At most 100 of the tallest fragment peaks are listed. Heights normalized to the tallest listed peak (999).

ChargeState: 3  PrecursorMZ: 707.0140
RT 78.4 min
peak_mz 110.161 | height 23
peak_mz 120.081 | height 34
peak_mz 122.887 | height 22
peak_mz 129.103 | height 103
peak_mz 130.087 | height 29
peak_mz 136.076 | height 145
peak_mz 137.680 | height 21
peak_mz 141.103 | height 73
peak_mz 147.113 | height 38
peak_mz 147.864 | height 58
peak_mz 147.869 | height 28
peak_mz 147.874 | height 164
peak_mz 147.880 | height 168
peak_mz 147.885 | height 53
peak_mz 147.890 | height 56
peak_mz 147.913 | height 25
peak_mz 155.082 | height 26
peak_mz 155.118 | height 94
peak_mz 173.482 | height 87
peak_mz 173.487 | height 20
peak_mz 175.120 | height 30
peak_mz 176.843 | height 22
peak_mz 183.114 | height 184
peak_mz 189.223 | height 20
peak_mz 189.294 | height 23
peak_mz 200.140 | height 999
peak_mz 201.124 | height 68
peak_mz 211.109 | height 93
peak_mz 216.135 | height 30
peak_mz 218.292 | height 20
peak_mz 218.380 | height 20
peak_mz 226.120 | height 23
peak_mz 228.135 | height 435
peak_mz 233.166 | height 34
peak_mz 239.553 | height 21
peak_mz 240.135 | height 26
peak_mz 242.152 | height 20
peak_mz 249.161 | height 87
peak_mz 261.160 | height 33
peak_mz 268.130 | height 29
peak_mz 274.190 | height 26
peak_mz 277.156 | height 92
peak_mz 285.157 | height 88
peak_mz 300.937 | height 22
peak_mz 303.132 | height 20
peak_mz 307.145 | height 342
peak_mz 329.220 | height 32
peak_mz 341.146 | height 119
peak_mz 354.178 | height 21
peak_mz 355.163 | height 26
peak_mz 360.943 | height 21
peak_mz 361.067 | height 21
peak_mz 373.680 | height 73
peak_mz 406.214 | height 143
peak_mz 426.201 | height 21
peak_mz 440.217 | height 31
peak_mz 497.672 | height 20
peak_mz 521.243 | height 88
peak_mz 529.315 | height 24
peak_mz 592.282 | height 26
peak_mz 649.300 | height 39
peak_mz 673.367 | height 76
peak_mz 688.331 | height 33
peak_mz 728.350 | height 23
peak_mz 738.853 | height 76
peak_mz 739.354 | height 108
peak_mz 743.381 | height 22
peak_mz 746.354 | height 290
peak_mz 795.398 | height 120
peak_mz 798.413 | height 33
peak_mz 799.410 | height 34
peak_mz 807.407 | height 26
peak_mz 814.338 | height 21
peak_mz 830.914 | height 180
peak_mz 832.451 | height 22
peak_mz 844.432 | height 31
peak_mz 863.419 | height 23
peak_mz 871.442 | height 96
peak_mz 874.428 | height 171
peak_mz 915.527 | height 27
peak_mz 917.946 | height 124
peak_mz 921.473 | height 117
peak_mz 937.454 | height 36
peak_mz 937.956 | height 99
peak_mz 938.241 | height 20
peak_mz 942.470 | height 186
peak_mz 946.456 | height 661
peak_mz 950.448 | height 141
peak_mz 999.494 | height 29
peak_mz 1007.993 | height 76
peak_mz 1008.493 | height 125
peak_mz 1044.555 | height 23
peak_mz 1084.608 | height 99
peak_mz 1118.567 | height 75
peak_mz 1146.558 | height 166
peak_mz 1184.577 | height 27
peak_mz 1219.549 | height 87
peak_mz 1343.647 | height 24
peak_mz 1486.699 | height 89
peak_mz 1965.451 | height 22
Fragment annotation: {"y1": 147.113, "y2": 307.145, "y3": 406.214, "y4": 521.243, "y5": 592.282, "y6": 649.300, "y7": 746.354, "y7(2+)": 373.680, "y9": 950.448, "y12": 1219.549, "y13(2+)": 688.331, "y14(2+)": 738.853, "y15(2+)": 795.398, "y16(2+)": 830.914, "y17(2+)": 874.428, "y18(2+)": 917.946, "y19(2+)": 946.456, "b2": 228.135, "b3": 285.157, "y1-18": 129.103, "y1-17": 130.087, "y7-18": 728.350, "y19-18(2+)": 937.454, "b2-17": 211.109, "b3-17": 268.130, "b4-18": 354.178, "b4-17": 355.163, "a2": 200.140, "PG internal": 155.082, "PGA internal": 226.120, "GSSA internal": 303.132, "PGAD internal": 341.146, "PGADV internal": 440.217, "imm F": 120.081, "y14(2+) iso1": 739.354}
Sequences that fit:
1. NLGSSAITRPGDGFPGADVC(+57.02)K, 0.99
Mods: carbamidomethylation on C20
Chemical formula: C89H143N27O31S
Precursor error: +1.8 ppm
Intensity explained: 58%
Protein match: DUF169 domain-containing protein (DVU_0186, Q72FM7)
Precursor neutral mass: 2118.020 Da
Order taken from the database: N1-L2, P10-D12, G13-F14

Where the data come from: Species of origin: Nitratidesulfovibrio vulgaris str. Hildenborough. The sample: strain: Hildenborough DSM 644; material: whole cell pellet; treatment: no sulfamethoxazole; dose: 0 µM; medium: hydrogen, acetate, sulfate; time: day 31, late stationary phase; extract: tryptic digest of crude extract. Cleavage enzyme: trypsin. Acquisition details: instrument Orbitrap Fusion, fragmentation HCD.